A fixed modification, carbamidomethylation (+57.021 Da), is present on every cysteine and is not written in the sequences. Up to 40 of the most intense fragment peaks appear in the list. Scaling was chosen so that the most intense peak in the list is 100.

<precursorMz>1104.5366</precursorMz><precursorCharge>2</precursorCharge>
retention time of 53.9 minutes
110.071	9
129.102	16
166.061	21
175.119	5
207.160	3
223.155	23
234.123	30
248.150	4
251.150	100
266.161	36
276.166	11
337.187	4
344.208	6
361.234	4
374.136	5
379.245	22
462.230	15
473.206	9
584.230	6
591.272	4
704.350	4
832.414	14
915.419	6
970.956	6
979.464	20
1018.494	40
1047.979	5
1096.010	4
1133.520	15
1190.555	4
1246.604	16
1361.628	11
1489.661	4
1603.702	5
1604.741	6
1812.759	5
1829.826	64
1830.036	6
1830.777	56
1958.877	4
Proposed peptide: LHKPENQDIDWGALEGETR, confident, 99%
Formula: C95H146N28O33
Calculated mass: 2207.0607 Da
Precursor mass error: -0.9 ppm
Explained intensity: 69%
Taxon: Homo sapiens
Peak annotations: 251.150: b2, 1829.826: y16, 1018.494: y9, 266.161: int. HK, 223.155: a2, 379.245: b3, 979.464: y17^2, 1246.604: y11, 462.230: y4, 1133.520: y10, 832.414: y8, 1361.628: y12, 276.166: y2, 110.071: Imm-H, 970.956: y17-17^2, 584.230: int. PENQD, 915.419: y16^2, 175.119: y1, 591.272: y5, 361.234: b3-18, 704.350: y6

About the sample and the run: The origin of the sample is Homo sapiens. Sample conditions: clinical group: histologically normal; time: adult; material: B cells; extract: basic reversed-phase peptide fractionation; method: basic reversed-phase fractionation, LTQ Orbitrap Elite; fraction: 05. Fragmentation: HCD.